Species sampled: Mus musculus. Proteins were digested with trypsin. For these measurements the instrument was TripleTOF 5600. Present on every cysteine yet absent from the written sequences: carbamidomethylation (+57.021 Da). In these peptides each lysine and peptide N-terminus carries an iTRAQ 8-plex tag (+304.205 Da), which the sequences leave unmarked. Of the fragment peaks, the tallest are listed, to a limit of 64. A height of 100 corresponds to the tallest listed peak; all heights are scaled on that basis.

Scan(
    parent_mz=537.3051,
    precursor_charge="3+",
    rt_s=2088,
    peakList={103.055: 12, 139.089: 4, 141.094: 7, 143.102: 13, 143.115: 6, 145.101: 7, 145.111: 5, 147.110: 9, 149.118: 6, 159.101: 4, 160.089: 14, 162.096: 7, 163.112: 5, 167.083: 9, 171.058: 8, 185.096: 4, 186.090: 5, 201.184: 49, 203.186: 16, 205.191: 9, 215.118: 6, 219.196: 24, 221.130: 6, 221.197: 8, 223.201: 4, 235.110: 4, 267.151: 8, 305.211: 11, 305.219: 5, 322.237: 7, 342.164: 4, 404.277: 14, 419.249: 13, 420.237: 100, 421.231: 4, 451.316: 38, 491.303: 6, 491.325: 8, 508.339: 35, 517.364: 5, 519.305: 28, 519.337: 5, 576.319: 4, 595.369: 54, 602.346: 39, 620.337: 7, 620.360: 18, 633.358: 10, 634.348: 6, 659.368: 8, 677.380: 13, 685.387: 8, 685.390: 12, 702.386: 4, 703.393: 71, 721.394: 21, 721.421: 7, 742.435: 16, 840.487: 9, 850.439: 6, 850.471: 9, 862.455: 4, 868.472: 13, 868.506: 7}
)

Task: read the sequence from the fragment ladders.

In neutral form, the 3+ precursor at m/z 537.3051 has a mass of 1608.893 Da.

Reading from the C-terminal end, the y series starts at water plus a proton (19.018):
y1 451.316: +432.298 = K(+304.21)
y2 508.339: +57.023 = G
y3 595.369: +87.030 = S
y4 742.435: +147.066 = F
From the final y ion to the whole peptide (MH+): 867.47 = an unresolved gap

From the N-terminus, the b series, with one proton (1.007) as its origin:
b1 420.237: +419.230 = D with the terminal +304.21
b2 519.305: +99.068 = V
b4 721.394: +202.089 = maybe A + M, or T + T; order not shown
b5 868.472: +147.078 = F

Result: DV[gap 202.089]FFSGK, incomplete where a mass is shown.

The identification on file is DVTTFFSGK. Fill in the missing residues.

202.089: TT, 202.095 by calculation
The peptide's calculated mass is 1608.897 Da.

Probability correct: 99%
Annotation: 305.211 -> tag ion, 420.237 -> b1, 451.316 -> y1, 508.339 -> y2, 519.305 -> b2, 595.369 -> y3, 602.346 -> b3-H2O, 703.393 -> b4-H2O, 721.394 -> b4, 742.435 -> y4, 868.472 -> b5